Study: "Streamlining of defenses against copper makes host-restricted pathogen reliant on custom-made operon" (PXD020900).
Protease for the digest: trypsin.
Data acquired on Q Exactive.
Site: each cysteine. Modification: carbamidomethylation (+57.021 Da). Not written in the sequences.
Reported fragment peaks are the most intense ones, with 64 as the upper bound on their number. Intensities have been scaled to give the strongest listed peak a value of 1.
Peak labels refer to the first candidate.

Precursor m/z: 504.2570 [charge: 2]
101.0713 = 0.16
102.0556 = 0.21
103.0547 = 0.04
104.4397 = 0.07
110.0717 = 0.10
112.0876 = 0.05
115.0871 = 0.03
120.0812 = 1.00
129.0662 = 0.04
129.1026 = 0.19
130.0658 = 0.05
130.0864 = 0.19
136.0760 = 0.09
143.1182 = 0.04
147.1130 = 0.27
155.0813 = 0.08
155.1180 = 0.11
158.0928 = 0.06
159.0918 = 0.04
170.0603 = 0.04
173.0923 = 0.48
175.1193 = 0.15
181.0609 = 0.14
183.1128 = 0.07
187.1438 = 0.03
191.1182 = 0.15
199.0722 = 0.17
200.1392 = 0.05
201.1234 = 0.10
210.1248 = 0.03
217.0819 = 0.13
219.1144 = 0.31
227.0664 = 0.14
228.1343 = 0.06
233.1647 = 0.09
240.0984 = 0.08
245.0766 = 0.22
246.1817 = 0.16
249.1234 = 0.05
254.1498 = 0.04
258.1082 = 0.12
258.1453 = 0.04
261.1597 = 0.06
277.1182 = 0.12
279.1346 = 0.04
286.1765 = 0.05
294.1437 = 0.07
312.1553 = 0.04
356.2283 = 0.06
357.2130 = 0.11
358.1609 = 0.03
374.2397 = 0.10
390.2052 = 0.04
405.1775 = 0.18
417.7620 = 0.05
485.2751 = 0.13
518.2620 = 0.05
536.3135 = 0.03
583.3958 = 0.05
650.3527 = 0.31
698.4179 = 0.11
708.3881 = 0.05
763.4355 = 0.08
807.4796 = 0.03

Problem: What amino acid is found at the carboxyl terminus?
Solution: That is lysine (K).

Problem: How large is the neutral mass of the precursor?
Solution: M = (m/z − 1.00728) × 2 = 1006.499 Da.

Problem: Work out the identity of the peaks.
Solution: 120.0812 [Imm-F]; 650.3527 [y(5)]; 147.1130 [y(1)]; 245.0766 [b(2)]; 102.0556 [a(1)]; 129.1026 [y(1)-H2O]; 130.0864 [y(1)-NH3]; 405.1775 [int(FEQ)]; 246.1817 [y(2)]; 101.0713 [Imm-Q]; 227.0664 [b(2)-H2O]; 217.0819 [a(2)]; 485.2751 [y(4)-H2O]; 277.1182 [int(FE)]; 258.1082 [int(EQ)]; 357.2130 [y(3)-NH3]; 374.2397 [y(3)]; 233.1647 [int(LF-CO)]; 240.0984 [int(EQ-H2O)]; 763.4355 [y(6)]; 228.1343 [int(QV)]; 356.2283 [y(3)-H2O]; 261.1597 [int(LF)]; 249.1234 [int(FE-CO)]; 200.1392 [int(QV-CO)]; 518.2620 [int(LFEQ)]; 390.2052 [int(LFE)]; 358.1609 [b(3)]

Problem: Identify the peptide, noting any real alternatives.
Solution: EDLFEQVK (99%)

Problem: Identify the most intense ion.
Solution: The signal at m/z 120.0812 is annotated Imm-F: the immonium ion of phenylalanine.

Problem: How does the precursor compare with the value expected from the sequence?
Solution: The expected m/z is 504.2558, making the error +2.3 ppm.

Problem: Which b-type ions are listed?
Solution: b2 and b3.

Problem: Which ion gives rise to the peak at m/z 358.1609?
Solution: Assignment for m/z 358.1609: b(3), i.e. the first 3 residues (EDL), charge 1+.